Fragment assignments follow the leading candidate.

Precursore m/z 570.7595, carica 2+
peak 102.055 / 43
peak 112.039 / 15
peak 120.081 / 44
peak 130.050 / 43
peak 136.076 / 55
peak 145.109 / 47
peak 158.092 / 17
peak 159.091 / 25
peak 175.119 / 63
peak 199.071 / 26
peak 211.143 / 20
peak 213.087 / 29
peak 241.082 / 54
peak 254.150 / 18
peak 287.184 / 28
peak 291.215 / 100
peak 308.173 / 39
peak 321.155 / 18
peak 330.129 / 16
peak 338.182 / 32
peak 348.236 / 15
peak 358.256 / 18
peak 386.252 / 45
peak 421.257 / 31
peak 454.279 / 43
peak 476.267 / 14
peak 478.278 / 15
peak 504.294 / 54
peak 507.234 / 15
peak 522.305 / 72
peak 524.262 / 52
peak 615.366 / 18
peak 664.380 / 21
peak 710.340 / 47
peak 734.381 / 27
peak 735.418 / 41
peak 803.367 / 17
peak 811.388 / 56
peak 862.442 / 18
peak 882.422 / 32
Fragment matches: 175.119 y1; 338.182 y2; 524.262 y3; 710.340 y4; 811.388 y5; 882.422 y6; 130.050 b1; 330.129 b3; 158.092 y1-NH3; 321.155 y2-NH3; 507.234 y3-NH3; 241.082 b2-H2O; 102.055 a1; 136.076 Y immonium; 159.091 W immonium
Putative IDs: {"(+42.01)-SEATWWYR": "99%"}
Modified residues: acetylation on the N-terminus; Molecular formula: C54H69N13O15; Calculated mass: 1139.5036 Da; Precursor error: +0.7 ppm; Observed mass: 1139.504 Da; Order not fixed by the main ion series: none

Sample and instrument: Organism of origin: Mus musculus. Experimental condition: material: sperm; itraq mix: Cmtm4 knockout and wild type. Proteins were digested with trypsin. The instrument used was Q Exactive.